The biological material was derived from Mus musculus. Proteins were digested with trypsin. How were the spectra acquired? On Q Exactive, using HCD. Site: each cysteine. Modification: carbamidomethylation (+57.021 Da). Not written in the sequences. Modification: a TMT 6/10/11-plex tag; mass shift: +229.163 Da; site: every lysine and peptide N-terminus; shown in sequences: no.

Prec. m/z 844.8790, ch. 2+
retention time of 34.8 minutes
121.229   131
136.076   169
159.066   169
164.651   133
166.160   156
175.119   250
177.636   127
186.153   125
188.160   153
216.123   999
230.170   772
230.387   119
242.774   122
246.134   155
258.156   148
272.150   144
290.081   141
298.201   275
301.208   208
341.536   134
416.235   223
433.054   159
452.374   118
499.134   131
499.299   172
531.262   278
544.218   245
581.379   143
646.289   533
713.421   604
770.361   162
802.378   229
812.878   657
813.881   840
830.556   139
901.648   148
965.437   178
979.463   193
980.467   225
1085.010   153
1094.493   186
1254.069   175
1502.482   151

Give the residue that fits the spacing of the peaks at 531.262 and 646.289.
gap=115.027; residue=aspartate (D); residue mass=115.027

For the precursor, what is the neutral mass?
1687.743 Da [(m/z − 1.00728) × 2].

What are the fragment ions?
175.119 (y1 +R), 301.208 (b1 +A), 416.235 (b2 +D), 531.262 (b3 +D), 646.289 (b4 +D), 802.378 (b6 +GV), 965.437 (b7 +Y), 258.156 (y2-CH4SO), 979.463 (y8-CH4SO), 1094.493 (y9-CH4SO), 812.878 (p-CH4SO++), 136.076 (immonium Y), 230.170 (cleaved tag), 980.467 (y8-CH4SO M+1)

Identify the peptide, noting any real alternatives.
ADDDGVYLCEM[Oxidation]R
Reliability: 0.99

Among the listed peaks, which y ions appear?
y1.

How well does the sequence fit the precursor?
Using the theoretical m/z of 844.8765, one obtains an error of +2.9 ppm.

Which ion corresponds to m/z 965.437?
mz=965.437; ion=b7; description=the first 7 residues (ADDDGVY), charge 1+

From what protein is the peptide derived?
Obscurin-like protein 1 (Obsl1, D3YYU8), residues 404 to 415.